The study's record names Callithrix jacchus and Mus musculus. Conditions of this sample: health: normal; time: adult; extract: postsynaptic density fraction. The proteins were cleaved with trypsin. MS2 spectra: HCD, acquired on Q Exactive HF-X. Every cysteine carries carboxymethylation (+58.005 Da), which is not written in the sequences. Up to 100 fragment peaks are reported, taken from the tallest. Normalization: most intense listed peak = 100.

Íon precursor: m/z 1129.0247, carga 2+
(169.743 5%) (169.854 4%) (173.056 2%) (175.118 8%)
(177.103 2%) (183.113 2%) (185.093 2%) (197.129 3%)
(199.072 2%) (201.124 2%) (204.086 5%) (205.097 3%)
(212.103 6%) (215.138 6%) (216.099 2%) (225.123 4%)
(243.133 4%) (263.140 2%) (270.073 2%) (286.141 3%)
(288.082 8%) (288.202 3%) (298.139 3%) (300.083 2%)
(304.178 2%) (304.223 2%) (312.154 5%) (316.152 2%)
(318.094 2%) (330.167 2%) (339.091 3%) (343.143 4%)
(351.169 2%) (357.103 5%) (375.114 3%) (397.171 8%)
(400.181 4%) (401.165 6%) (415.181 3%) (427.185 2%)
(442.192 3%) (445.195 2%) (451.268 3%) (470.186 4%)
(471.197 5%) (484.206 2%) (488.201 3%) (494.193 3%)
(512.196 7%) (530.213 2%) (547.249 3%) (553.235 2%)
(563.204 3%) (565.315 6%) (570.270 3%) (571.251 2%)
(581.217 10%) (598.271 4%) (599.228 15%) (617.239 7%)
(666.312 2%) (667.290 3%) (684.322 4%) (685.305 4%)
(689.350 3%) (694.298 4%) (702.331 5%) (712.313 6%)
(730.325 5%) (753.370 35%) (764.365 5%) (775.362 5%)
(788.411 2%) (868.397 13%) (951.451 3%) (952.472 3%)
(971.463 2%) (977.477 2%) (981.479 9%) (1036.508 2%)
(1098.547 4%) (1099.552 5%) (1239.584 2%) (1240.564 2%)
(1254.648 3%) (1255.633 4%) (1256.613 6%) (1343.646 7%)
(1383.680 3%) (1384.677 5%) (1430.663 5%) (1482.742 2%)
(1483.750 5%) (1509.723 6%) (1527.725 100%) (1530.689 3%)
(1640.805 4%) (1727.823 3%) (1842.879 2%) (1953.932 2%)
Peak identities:
y_1+ +R	175.118
y_2+ +L	288.202
y_3+ +Y	451.268
y_6+ +GMN	753.370
y_7+ +D	868.397
y_8+ +L	981.479
y_10+ +QF	1256.613
y_11+ +S	1343.646
y_12+ +S	1430.663
y_13+ +P	1527.725
y_13++	764.365
y_14+ +L	1640.805
y_15+ +S	1727.823
y_16+ +D	1842.879
b_2+ +EL	243.133
b_4+ +GD	415.181
b_5+ +D	530.213
b_6+ +S	617.239
b_7+ +L	730.325
y_10-NH3+	1239.584
y_13-H2O+	1509.723
b_2-H2O+	225.123
b_4-H2O+	397.171
b_5-H2O+	512.196
b_6-H2O+	599.228
b_7-H2O+	712.313
a_2+	215.138
a_7+	702.331
GD internal	173.056
SL-H2O internal	183.113
PS internal	185.093
SL internal	201.124
SQ internal	216.099
LGD internal	286.141
GDD internal	288.082
DSL-H2O internal	298.139
DDS-H2O internal	300.083
DSL internal	316.152
DDS internal	318.094
GDDS internal	375.114
PSSQ internal	400.181
LGDD internal	401.165
PSSQF internal	547.249
Candidates, best first:
1) ELGDDSLPSSQFLDGMNYLR | high
PTMs: none
Precursor error: -0.9 ppm
Share of listed intensity explained: 64%
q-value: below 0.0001